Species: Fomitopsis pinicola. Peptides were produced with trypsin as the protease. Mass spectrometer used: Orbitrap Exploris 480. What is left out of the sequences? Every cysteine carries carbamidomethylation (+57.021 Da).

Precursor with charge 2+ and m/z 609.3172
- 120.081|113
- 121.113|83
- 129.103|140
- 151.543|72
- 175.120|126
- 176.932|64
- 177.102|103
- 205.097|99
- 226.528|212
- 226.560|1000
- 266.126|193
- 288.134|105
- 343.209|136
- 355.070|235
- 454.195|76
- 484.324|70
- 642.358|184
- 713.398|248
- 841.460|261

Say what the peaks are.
{"120.08": "imm(F)", "175.12": "y1+", "177.10": "a2+", "205.10": "b2+", "288.13": "b3-H2O+", "343.21": "y3+", "642.36": "y6+", "713.40": "y7+", "841.46": "y8+"}

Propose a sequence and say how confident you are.
* GFTAQAALDAPR (99%)

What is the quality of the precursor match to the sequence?
Using the theoretical m/z of 609.3173, one obtains an error of -0.2 ppm.

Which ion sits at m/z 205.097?
The signal at m/z 205.097 corresponds to b2+, namely the first 2 residues (GF), charge 1+.